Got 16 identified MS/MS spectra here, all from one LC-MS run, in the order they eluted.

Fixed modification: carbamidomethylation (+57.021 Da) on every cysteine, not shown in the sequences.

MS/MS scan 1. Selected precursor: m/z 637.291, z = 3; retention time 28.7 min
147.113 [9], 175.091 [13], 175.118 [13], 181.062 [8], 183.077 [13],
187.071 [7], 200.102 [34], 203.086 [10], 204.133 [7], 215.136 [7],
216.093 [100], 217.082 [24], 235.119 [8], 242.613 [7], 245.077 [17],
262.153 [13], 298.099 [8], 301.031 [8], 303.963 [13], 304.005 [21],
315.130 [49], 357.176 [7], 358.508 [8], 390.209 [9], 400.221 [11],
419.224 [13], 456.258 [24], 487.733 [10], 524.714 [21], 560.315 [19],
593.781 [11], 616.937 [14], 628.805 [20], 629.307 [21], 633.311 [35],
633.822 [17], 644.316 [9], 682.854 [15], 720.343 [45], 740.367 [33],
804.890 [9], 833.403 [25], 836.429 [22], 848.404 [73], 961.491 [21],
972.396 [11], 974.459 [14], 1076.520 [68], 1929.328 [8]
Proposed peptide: DEGEDVASRDPGPEPPSR (prob. 99%)
Chemical formula: C77H120N24O33
Calculated mass: 1908.8450 Da
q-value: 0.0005
Peak identities: {"175.12": "y1 +R", "262.15": "y2 +S", "456.26": "y4 +PP", "836.43": "y8", "633.31": "y12^2+", "682.85": "y13^2+ +V", "740.37": "y14^2+ +D", "804.89": "y15^2+ +E", "833.40": "y16^2+ +G", "245.08": "b2 +DE", "217.08": "a2"}

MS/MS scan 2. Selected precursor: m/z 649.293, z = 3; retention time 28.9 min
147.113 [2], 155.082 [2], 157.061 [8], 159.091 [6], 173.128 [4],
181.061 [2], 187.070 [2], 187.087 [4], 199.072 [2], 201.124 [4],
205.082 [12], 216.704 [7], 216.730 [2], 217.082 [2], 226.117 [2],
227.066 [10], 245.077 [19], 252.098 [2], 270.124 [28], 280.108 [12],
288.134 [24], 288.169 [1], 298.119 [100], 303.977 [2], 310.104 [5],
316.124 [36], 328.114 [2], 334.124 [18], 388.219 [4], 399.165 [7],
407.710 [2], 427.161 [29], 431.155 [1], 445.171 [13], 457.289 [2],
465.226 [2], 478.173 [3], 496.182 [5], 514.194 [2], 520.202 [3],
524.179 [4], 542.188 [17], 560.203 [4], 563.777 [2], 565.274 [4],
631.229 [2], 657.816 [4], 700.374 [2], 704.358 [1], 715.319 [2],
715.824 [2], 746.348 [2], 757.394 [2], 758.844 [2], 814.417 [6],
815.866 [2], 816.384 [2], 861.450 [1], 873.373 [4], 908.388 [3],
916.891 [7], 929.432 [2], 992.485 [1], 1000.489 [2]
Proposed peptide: ISDNSDGGEAWGGGGEGRPK (prob. 90%)
Chemical formula: C79H120N26O32
Calculated mass: 1944.8562 Da
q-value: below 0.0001
Peak identities: {"147.11": "y1 +K", "457.29": "y4 +GRP", "700.37": "y7 +GGE", "757.39": "y8 +G", "814.42": "y9 +G", "407.71": "y9^2+", "1000.49": "y10 +W", "657.82": "y14^2+", "715.32": "y15^2+ +D", "758.84": "y16^2+ +S", "815.87": "y17^2+ +N", "873.37": "y18^2+ +D", "916.89": "y19^2+ +S", "201.12": "b2 +IS", "908.39": "y19-NH3^2+", "173.13": "a2", "159.09": "imm(W)", "715.82": "y15^2+ 13C"}

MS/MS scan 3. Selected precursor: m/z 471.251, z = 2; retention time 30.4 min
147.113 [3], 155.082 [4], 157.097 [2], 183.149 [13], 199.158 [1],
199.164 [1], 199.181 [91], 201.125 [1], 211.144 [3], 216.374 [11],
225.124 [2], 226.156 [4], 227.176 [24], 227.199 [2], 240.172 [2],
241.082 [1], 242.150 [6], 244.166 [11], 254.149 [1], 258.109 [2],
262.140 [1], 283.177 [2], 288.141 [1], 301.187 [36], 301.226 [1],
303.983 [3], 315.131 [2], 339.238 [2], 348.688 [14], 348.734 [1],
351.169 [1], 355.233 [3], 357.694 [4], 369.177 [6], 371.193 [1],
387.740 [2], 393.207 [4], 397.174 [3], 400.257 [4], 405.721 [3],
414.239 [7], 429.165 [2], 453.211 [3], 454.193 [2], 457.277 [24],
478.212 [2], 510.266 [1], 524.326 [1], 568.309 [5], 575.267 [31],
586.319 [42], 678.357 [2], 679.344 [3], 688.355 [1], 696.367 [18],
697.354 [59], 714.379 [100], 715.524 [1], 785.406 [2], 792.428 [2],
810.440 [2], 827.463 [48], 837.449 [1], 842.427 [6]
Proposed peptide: VGPIPSEDK (prob. 90%)
Chemical formula: C41H68N10O15
Calculated mass: 940.4866 Da
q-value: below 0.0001
Peak identities: {"147.11": "y1 +K", "262.14": "y2 +D", "478.21": "y4 +SE", "575.27": "y5 +P", "288.14": "y5^2+", "688.36": "y6 +I", "785.41": "y7 +P", "393.21": "y7^2+", "842.43": "y8 +G", "157.10": "b2 +VG", "254.15": "b3 +P", "226.16": "a3"}
Further peaks fit a co-eluting peptide: ILQEGVGPK (2+, m/z 470.78): b2 227.18, y2 244.17, y3 301.19, b3 355.23, y4 400.26, y5 457.28, y6 586.32, y7 714.38, y8 827.46

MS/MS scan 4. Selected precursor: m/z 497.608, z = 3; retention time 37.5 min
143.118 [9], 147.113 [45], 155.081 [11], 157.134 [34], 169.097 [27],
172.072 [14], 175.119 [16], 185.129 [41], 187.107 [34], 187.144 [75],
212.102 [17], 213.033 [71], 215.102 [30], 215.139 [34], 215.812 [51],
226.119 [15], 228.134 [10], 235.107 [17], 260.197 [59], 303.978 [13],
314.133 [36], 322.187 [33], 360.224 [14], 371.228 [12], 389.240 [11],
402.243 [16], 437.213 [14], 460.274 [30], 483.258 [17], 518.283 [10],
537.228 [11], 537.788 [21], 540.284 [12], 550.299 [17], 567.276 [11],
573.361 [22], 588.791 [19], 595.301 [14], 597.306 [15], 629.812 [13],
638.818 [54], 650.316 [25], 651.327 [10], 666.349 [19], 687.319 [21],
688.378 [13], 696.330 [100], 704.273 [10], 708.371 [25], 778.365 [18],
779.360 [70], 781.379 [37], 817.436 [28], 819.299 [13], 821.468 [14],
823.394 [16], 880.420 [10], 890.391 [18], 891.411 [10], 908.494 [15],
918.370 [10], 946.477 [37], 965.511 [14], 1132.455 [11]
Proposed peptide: LAINNGPNSLHGGVK (prob. 90%)
Chemical formula: C64H107N21O20
Calculated mass: 1489.8001 Da
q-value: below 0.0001
Peak identities: {"147.11": "y1 +K", "360.22": "y4 +GGV", "908.49": "y9", "965.51": "y10 +G", "483.26": "y10^2+", "540.28": "y11^2+ +N", "597.31": "y12^2+ +N", "185.13": "b2 +LA", "588.79": "y12-NH3^2+", "157.13": "a2"}
Further peaks fit a co-eluting peptide: NGDGTIDFR (2+, m/z 497.73): b2 172.07, y1 175.12, y2 322.19, y3 437.21, y4 550.30, y6 708.37, y7 823.39, y8 880.42

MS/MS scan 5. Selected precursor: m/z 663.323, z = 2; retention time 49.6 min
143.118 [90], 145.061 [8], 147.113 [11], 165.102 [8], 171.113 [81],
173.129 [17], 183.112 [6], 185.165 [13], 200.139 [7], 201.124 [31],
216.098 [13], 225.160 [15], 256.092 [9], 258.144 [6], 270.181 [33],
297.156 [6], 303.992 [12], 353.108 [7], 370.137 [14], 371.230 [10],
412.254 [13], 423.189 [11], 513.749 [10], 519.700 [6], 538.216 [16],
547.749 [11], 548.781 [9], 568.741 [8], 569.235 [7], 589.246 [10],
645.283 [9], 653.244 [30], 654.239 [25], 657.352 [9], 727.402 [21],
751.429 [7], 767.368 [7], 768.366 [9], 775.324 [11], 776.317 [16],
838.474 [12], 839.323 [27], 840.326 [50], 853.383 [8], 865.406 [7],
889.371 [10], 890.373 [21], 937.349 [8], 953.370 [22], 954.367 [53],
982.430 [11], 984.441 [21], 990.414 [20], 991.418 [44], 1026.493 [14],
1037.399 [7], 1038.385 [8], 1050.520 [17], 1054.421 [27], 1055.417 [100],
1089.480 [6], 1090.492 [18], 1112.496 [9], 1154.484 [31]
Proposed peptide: IGEPSQYFQEK (prob. 90%)
Chemical formula: C60H88N14O20
Calculated mass: 1324.6299 Da
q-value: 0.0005
Peak identities: {"147.11": "y1 +K", "1026.49": "y8", "513.75": "y8^2+", "171.11": "b2 +IG", "258.14": "y2-H2O", "143.12": "a2"}

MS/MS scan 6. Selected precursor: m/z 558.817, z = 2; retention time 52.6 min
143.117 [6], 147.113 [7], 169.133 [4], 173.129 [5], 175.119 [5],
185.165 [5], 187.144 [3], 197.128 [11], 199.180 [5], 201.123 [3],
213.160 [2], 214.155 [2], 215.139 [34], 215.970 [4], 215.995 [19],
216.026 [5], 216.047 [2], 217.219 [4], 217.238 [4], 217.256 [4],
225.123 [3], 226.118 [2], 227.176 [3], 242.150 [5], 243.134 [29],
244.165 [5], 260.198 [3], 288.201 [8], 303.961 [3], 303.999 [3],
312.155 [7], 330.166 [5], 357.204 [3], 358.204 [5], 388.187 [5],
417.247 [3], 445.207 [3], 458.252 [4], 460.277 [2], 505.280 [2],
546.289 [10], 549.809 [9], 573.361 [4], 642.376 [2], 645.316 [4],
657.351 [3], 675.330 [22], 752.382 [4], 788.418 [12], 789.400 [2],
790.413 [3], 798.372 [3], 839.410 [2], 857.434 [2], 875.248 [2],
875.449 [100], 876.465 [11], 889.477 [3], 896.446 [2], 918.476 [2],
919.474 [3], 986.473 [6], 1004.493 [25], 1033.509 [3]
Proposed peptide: QLSSQLAELK (prob. 90%)
Chemical formula: C48H85N13O17
Calculated mass: 1115.6186 Da
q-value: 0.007
Peak identities: {"147.11": "y1 +K", "260.20": "y2 +L", "460.28": "y4 +AE", "573.36": "y5 +L", "242.15": "b2 +QL", "657.35": "b6", "857.43": "b8 +AE", "225.12": "b2-NH3", "312.16": "b3-NH3", "214.16": "a2", "549.81": "prec-H2O^2+"}

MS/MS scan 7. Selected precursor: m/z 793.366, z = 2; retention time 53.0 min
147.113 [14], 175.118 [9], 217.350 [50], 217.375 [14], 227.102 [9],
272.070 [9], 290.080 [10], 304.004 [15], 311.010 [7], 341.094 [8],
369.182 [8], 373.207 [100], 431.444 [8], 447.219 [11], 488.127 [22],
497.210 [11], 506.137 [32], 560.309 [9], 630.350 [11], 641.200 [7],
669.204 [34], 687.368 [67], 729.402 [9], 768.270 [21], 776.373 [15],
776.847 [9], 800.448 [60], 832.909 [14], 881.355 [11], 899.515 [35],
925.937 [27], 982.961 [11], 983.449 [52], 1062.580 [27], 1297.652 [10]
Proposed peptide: ECSM(ox)YVIGGSIPEK (prob. 99%)
Chemical formula: C67H108N16O24S2
Calculated mass: 1584.7164 Da
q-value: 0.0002
Peak identities: {"147.11": "y1 +K", "373.21": "y3 +PE", "630.35": "y6 +GSI", "687.37": "y7 +G", "800.45": "y8 +I", "899.52": "y9 +V", "1062.58": "y10 +Y", "290.08": "b2 +EC", "272.07": "b2-H2O", "506.14": "b4-H2O", "669.20": "b5-H2O", "768.27": "b6-H2O", "881.36": "b7-H2O", "227.10": "int. PE"}

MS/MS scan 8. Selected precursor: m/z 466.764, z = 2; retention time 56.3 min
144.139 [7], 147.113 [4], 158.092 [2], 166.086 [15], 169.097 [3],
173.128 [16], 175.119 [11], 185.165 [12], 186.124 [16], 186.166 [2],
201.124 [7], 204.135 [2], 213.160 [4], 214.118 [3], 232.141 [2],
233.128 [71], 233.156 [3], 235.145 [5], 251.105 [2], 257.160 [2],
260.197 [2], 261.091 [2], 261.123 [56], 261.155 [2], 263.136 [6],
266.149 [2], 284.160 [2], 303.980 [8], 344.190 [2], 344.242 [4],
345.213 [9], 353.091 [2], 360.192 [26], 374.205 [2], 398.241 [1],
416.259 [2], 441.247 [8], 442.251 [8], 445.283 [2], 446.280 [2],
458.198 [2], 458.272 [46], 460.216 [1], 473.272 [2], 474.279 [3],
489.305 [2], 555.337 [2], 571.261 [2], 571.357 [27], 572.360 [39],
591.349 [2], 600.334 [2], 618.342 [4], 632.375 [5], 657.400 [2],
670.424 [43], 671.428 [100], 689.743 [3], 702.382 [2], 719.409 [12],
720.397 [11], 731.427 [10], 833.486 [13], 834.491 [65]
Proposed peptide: NVSPFQLK (prob. 90%)
Chemical formula: C43H69N11O12
Calculated mass: 931.5127 Da
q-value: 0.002
Peak identities: {"147.11": "y1 +K", "260.20": "y2 +L", "632.38": "y5 +PFQ", "719.41": "y6 +S", "214.12": "b2 +NV", "702.38": "y6-NH3", "186.12": "a2"}

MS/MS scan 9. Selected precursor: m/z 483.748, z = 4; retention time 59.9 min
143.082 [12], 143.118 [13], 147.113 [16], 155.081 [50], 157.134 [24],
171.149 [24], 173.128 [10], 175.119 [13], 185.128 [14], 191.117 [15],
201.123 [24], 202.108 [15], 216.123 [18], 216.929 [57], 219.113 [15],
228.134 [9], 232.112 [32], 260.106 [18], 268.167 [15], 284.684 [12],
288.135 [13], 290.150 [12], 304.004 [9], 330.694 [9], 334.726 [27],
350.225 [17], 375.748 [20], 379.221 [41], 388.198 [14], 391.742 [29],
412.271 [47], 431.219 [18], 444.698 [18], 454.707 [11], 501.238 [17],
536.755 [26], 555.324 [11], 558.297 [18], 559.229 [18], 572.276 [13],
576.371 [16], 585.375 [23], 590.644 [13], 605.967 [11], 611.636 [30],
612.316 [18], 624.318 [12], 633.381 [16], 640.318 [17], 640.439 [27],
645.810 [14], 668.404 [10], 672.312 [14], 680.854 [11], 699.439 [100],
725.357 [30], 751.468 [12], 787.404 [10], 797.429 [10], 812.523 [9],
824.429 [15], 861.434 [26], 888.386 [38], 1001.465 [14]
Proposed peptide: VCVNVHSFKPEELM(ox)VK (prob. 90%)
Chemical formula: C85H138N22O25S2
Calculated mass: 1930.9645 Da
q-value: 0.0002
Peak identities: {"147.11": "y1 +K", "861.43": "y7", "431.22": "y7^2+", "612.32": "y10^2+ +SFK", "680.85": "y11^2+ +H", "787.40": "y13^2+ +NV", "558.30": "y14^3+ +V", "611.64": "y15^3+ +C", "260.11": "b2 +VC", "572.28": "b5 +VNV", "640.32": "b11-H2O^2+", "232.11": "a2"}

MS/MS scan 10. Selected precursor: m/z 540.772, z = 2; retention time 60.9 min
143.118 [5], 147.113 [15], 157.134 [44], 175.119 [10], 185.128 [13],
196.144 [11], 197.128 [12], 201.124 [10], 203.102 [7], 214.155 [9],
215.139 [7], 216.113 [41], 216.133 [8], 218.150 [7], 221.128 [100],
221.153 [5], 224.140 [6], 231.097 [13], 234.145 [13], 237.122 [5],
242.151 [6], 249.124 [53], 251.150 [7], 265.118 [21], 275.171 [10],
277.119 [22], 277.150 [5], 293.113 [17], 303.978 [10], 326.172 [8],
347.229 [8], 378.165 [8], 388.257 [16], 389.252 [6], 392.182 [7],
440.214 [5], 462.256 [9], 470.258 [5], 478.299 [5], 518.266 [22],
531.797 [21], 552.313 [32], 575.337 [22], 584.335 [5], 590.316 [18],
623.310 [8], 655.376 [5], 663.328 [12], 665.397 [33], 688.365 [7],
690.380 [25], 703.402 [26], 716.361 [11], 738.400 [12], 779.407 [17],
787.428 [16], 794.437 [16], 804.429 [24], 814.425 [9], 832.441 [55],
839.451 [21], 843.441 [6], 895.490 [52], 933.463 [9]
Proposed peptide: FENPDLFAK (prob. 99%)
Chemical formula: C51H73N11O15
Calculated mass: 1079.5288 Da
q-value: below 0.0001
Peak identities: {"147.11": "y1 +K", "218.15": "y2 +A", "478.30": "y4 +LF", "690.38": "y6 +PD", "804.43": "y7 +N", "933.46": "y8 +E", "277.12": "b2 +FE", "201.12": "y2-NH3", "249.12": "a2"}
Further peaks fit a co-eluting peptide: QLTYLDISK (2+, m/z 540.80): y2 234.15, b2 242.15, y3 347.23, y4 462.26, y5 575.34, y6 738.40, y7 839.45

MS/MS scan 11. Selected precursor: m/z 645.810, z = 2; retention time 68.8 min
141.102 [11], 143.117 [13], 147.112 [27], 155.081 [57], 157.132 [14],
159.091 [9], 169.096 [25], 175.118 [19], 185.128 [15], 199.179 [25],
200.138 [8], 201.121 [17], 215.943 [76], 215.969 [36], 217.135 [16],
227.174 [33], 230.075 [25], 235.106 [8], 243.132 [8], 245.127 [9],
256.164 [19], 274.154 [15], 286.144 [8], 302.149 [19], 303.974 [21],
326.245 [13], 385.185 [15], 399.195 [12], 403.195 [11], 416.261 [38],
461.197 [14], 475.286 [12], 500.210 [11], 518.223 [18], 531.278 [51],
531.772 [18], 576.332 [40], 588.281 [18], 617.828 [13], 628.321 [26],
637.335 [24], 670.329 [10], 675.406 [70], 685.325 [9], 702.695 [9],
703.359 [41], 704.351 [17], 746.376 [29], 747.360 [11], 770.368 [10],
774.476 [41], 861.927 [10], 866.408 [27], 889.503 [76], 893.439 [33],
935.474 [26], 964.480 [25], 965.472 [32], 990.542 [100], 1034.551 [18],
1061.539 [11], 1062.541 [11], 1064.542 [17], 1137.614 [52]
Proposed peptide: DNPAFSFLHDK (prob. 90%)
Chemical formula: C59H83N15O18
Calculated mass: 1289.6041 Da
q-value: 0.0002
Peak identities: {"147.11": "y1 +K", "399.20": "y3 +HD", "746.38": "y6 +SFL", "893.44": "y7 +F", "964.48": "y8 +A", "1061.54": "y9 +P", "230.08": "b2 +DN", "1062.54": "y9 13C"}
Further peaks fit a co-eluting peptide: GPFTDVVTTNLK (2+, m/z 646.35): b2 155.08, b3 302.15, b4 403.20, y4 475.29, b5 518.22, y5 576.33, y9 990.54

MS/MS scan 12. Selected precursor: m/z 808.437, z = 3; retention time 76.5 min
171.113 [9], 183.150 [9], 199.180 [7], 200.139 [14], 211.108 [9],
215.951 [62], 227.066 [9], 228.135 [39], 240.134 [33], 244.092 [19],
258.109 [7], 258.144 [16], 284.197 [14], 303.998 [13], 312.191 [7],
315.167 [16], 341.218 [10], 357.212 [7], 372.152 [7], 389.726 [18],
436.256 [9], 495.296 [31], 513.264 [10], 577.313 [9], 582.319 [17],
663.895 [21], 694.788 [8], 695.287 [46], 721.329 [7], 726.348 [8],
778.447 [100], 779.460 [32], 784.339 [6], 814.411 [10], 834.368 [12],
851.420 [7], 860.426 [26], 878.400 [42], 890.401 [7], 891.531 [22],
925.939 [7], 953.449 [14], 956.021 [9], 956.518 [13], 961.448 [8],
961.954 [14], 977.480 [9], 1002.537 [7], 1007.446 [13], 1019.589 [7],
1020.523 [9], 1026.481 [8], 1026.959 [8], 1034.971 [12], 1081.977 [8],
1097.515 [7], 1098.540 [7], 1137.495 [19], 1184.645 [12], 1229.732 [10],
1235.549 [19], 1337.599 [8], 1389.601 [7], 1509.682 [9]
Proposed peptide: NLSPTPAGSSQGPPLQIPVSPGPPK (prob. 90%)
Chemical formula: C108H175N29O34
Calculated mass: 2422.2856 Da
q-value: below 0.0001
Peak identities: {"341.22": "y3 +PPK", "171.11": "y3^2+", "495.30": "y5 +PG", "582.32": "y6 +S", "778.45": "y8 +PV", "389.73": "y8^2+", "891.53": "y9 +I", "1019.59": "y10 +Q", "1229.73": "y12 +PL", "663.90": "y13^2+ +P", "956.02": "y20^2+", "228.14": "b2 +NL", "315.17": "b3 +S", "513.26": "b5 +PT", "1097.52": "b12", "211.11": "b2-NH3", "200.14": "a2", "436.26": "int. PPLQ", "956.52": "y20^2+ 13C"}

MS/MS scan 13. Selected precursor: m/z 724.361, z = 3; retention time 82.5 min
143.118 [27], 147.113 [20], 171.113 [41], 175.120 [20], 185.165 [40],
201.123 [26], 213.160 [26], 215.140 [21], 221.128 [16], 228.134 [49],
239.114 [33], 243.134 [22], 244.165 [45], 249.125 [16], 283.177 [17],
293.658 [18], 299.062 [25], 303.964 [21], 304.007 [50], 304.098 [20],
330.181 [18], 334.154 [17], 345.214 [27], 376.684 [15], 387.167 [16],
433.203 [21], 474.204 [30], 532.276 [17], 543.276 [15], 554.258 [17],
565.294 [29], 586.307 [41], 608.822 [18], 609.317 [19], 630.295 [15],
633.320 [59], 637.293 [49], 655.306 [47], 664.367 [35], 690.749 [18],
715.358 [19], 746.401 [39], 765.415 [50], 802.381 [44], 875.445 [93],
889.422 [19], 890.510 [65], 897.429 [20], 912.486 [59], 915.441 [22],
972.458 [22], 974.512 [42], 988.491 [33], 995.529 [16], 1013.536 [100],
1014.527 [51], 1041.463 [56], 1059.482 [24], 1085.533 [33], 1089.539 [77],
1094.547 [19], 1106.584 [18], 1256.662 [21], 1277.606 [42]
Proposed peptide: VLFPAGTEAEAPSVSEPGAWR (prob. 90%) / THSVETPYGSVTFTVYGTPK (prob. 5%)
Different peptides fit this precursor.
Chemical formula: C98H147N25O31
Calculated mass: 2170.0695 Da
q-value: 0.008
Peak identities, assuming the first: {"175.12": "y1 +R", "586.31": "y5", "293.66": "y5^2+", "715.36": "y6 +E", "802.38": "y7 +S", "988.49": "y9 +SV", "1085.53": "y10 +P", "543.28": "y10^2+", "213.16": "b2 +VL", "897.43": "y18-H2O^2+", "185.17": "a2"}
Further peaks fit a co-eluting peptide: VAGMDVELTVEER (2+, m/z 724.36): b2 171.11, b3 228.13, y3 433.20, b5 474.20, y4 532.28, y5 633.32, y6 746.40, y7 875.45, y8 974.51, y9 1089.54, y11 1277.61

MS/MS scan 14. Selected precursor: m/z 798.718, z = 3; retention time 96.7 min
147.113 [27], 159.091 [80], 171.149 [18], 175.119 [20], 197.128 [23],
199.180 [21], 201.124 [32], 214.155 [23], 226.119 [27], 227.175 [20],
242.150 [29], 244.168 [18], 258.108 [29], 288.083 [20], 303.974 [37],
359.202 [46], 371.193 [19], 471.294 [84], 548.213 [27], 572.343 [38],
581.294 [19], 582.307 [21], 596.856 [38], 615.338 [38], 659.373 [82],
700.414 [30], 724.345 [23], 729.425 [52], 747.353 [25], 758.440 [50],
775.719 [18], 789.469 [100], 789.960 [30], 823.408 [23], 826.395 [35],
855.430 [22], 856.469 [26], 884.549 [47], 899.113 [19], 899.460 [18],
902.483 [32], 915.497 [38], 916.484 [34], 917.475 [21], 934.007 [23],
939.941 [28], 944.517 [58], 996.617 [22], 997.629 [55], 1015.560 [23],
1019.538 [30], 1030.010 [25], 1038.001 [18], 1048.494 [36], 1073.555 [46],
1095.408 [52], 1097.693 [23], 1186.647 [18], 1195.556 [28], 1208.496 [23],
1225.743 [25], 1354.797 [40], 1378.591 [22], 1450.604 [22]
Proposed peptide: AGM(ox)SM(ox)EQAQELLEWVSTPQVK (prob. 90%)
Chemical formula: C102H164N26O36S2
Calculated mass: 2393.1243 Da
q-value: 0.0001
Peak identities: {"147.11": "y1 +K", "471.29": "y4 +PQV", "572.34": "y5 +T", "659.37": "y6 +S", "758.44": "y7 +V", "944.52": "y8 +W", "1073.56": "y9 +E", "1186.65": "y10 +L", "1095.41": "b10", "1208.50": "b11 +L", "1450.60": "b13 +LE", "371.19": "int. QEL", "159.09": "imm(W)"}

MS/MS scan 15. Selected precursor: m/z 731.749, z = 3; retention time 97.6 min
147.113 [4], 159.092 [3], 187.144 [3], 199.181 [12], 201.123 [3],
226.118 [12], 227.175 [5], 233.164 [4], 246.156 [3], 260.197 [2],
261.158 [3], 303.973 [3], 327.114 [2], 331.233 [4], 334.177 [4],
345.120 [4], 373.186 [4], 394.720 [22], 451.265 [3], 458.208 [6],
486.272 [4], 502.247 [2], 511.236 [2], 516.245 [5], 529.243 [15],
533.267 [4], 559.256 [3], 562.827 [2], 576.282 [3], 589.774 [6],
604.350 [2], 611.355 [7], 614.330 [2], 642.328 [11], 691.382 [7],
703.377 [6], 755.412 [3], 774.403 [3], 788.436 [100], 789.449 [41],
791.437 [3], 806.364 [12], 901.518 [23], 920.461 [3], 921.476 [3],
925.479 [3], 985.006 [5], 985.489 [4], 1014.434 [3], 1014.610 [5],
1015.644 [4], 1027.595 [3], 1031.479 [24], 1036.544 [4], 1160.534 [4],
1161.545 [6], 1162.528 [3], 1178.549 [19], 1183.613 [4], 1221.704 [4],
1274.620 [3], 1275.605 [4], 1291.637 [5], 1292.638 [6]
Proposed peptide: LLTSGIVVQVFPLHDNEALK (prob. 90%)
Chemical formula: C101H165N25O29
Calculated mass: 2192.2205 Da
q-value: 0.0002
Peak identities: {"147.11": "y1 +K", "260.20": "y2 +L", "331.23": "y3 +A", "1036.54": "y9", "1183.61": "y10 +F", "755.41": "y13^2+ +VQV", "227.18": "b2 +LL", "921.48": "y8-H2O", "199.18": "a2"}

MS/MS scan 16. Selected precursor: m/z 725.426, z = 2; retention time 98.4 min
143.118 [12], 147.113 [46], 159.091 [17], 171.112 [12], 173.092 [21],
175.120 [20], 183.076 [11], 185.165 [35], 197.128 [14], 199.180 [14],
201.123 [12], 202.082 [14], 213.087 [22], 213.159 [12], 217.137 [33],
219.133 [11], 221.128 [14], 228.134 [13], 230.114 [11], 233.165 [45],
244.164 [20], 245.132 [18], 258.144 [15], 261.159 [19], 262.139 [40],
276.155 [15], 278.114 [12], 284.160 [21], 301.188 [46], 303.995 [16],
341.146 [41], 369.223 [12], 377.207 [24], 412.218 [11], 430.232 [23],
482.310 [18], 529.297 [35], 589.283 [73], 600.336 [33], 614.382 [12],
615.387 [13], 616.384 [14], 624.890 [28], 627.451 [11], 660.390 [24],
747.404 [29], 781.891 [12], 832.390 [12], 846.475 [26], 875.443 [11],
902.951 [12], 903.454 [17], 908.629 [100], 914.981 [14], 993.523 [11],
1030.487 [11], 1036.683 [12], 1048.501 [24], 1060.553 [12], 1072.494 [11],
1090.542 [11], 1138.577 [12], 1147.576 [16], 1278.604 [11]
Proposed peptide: SNPDQPAIILLLR (prob. 90%)
Chemical formula: C65H112N18O19
Calculated mass: 1448.8351 Da
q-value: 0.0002
Peak identities: {"175.12": "y1 +R", "627.45": "y5", "908.63": "y8 +PAI", "1036.68": "y9 +Q", "624.89": "y11^2+ +PD", "202.08": "b2 +SN", "616.38": "y11-NH3^2+"}

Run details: The analysed material came from Bos taurus. Conditions of this sample: material: hypothalamic arcuate nucleus. The peptides come from proteins digested with trypsin. MS instrument: Q Exactive HF | fragmentation: HCD.